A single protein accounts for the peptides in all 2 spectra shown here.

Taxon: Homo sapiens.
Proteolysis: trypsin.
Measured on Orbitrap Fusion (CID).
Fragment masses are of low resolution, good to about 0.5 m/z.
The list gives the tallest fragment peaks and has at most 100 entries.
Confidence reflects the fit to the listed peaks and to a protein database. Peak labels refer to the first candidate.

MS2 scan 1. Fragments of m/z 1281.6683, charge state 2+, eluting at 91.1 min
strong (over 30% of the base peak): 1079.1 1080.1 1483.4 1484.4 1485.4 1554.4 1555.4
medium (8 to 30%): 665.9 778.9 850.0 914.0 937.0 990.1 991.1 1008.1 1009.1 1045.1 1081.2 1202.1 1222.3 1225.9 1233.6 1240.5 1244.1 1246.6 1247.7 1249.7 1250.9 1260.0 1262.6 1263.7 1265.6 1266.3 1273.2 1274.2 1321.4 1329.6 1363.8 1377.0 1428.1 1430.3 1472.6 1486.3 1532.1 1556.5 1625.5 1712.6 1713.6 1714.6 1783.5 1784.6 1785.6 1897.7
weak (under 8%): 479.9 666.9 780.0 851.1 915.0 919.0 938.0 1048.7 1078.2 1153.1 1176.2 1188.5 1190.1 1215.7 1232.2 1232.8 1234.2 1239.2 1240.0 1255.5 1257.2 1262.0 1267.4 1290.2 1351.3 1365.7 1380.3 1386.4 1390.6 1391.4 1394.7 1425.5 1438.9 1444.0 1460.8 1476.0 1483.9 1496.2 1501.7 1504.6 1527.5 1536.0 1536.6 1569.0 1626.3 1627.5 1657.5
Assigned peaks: b2 (479.9), b3 (665.9), b3 M+1 (666.9), b4 (778.9), b4 M+1 (780.0), b5 (850.0), b5 M+1 (851.1), b6-H2O (919.0), b6 (937.0), b6 M+1 (938.0), b7-H2O (990.1), b7-H2O M+1 (991.1), b7 (1008.1), b7 M+1 (1009.1), y9 (1045.1), b8 (1079.1), b8 M+1 (1080.1), y11 (1273.2), y11 M+1 (1274.2), y13 (1483.4), y14 (1554.4), y14 M+1 (1555.4), y15 (1625.5), y15 M+1 (1626.3), y16 (1712.6), y17 (1783.5)
Sequences that fit: {"(+229.16)-SYWLASAAPLPMMPLSEEAIR": "near certain"}

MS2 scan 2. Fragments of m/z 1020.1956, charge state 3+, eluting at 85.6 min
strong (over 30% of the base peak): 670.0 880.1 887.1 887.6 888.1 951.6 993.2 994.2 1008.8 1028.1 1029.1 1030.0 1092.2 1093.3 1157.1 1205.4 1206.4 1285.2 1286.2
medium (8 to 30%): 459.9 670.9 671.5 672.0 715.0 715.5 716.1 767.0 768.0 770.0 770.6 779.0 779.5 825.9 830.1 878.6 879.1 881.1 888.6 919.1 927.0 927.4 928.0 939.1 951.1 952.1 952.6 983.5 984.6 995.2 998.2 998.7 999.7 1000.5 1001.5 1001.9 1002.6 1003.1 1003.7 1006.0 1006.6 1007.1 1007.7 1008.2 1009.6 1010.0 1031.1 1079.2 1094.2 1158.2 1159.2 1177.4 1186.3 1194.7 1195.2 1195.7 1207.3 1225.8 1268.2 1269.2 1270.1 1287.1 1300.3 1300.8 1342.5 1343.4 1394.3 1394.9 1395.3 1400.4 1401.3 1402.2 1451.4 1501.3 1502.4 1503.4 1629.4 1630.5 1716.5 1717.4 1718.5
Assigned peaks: y4 (459.9), y6 (670.0), y6 M+1 (670.9), b5 (767.0), b5 M+1 (768.0), b12 2+ (779.0), y7 (830.1), b6 (880.1), b6 M+1 (881.1), b14 2+ (887.6), y16 2+ (927.0), b15 2+ (951.6), b7 (993.2), y9 (1028.1), y9 M+1 (1029.1), b8 (1092.2), y10 (1157.1), y10 M+1 (1158.2), a9 (1177.4), b19 2+ (1194.7), b9 (1205.4), y11 (1285.2), y11 M+1 (1286.2), b21 2+ (1300.3), b10 (1342.5), b10 M+1 (1343.4), b23 2+ (1394.3), y12 (1400.4), y12 M+1 (1401.3), y13 (1501.3), y14 (1629.4), y14 M+1 (1630.5), y15 (1716.5), y15 M+1 (1717.4)
Sequences that fit: {"(+229.16)-YLGGFLLVLHSQTDQEPTC(+57.02)PLGMPR": "near certain"}

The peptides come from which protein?
Collagen alpha-4(IV) chain (COL4A4, P53420).